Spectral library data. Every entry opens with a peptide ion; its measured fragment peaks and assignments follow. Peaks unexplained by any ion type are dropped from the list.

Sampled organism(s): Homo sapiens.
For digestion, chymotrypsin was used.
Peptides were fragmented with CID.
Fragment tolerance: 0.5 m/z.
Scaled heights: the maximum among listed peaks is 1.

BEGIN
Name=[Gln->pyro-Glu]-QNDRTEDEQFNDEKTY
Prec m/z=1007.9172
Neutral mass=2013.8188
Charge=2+
Mass,Relative intensity,annotation
411.3,0.06,y3
522.3,0.08,y4-18
540.3,0.16,y4
727.4,0.22,b6
769.4,0.08,y6
837.9,0.28,y13(2+)
842.3,1.00,b7
843.4,0.13,b7 13C
886.5,0.38,y14-18(2+)
895.4,0.13,y14(2+)
916.5,0.11,y7
917.5,0.70,b15(2+)
971.4,0.43,b8
972.5,0.08,b8 13C
999.2,0.27,prec-18(2+)
1027.5,0.06,y8-17
1044.5,0.06,y8
1099.5,0.47,b9
1100.6,0.07,b9 13C
1155.5,0.12,y9-18
1173.5,0.44,y9
1174.6,0.09,y9 13C
1218.5,0.07,a10
1246.5,0.40,b10
1247.5,0.07,b10 13C
1288.5,0.09,y10
1360.6,0.28,b11
1361.6,0.06,b11 13C
1475.6,0.82,b12
1476.6,0.17,b12 13C
1587.6,0.06,b13-17
1604.7,0.58,b13
1605.8,0.10,b13 13C
1732.7,0.17,b14
END
Chance of being right: 0.99

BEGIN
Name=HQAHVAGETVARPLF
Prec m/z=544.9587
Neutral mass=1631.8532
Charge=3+
Mass,Relative intensity,annotation
287.3,0.11,b5(2+)
302.2,0.36,y5(2+)
322.8,0.26,b6(2+)
351.3,0.17,b7(2+)
376.3,0.12,y3
415.9,0.38,b8(2+)
456.3,0.18,b4-18
466.4,0.62,b9(2+)
474.2,0.23,b4
506.9,0.60,b10-18(2+)
515.9,0.41,b10(2+)
539.2,1.00,prec-18(3+)
603.4,0.68,y5
604.4,0.23,y5 13C
629.6,0.50,b12(2+)
702.5,0.31,y6
703.4,0.11,y6 13C
734.6,0.24,b14(2+)
803.5,0.20,y7
989.6,0.13,y9
END
Chance of being right: 0.99

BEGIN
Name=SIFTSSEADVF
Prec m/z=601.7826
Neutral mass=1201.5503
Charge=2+
Mass,Relative intensity,annotation
265.1,0.06,y2
348.2,0.08,b3
380.2,0.04,y3
449.3,0.13,b4
451.2,0.12,y4
518.3,0.09,b5-18
536.3,0.15,b5
580.4,0.16,y5
592.7,0.37,prec-18(2+)
623.3,0.05,b6
667.3,0.15,y6
668.3,0.06,y6 13C
752.3,0.11,b7
754.3,0.14,y7
755.3,0.06,y7 13C
823.4,0.11,b8
837.3,0.06,y8-18
855.3,0.13,y8
938.4,0.24,b9
939.4,0.07,b9 13C
1002.4,0.06,y9
1019.5,0.22,b10-18
1020.4,0.06,b10-18 13C
1037.5,1.00,b10
1038.5,0.31,b10 13C
END
Chance of being right: 0.99